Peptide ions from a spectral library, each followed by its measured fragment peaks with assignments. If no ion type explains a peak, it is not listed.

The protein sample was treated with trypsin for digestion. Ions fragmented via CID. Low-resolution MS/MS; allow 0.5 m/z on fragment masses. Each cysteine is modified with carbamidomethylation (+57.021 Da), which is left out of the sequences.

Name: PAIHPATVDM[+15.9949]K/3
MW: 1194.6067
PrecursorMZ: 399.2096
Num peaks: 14
168.98 3 b2
294.12 71 y2 or b6²⁺
380.23 13 y7-H2O²⁺
389.22 52 y7²⁺
393.16 32 parent-H2O³⁺
419.13 28 b4
420.12 5 b4 13C
442.77 10 b9-H2O²⁺
451.83 100 b9²⁺
508.04 4 y4
514.29 8 y9²⁺
549.86 13 y10²⁺
609.05 15 y5
609.88 6 y5 13C
Certainty: almost certain, 99%

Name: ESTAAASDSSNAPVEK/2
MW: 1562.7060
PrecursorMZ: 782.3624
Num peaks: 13
275.88 11 y2
371.01 7 b4-H2O
442.06 17 b5-H2O
472.11 100 y4
513.00 12 b6-H2O
715.26 7 b8-H2O
733.15 36 b8
734.20 17 b8 13C
773.15 13 parent-H2O²⁺
831.23 14 y8
1092.16 30 b12
1104.34 20 y11
1105.34 12 y11 13C
Certainty: almost certain, 99%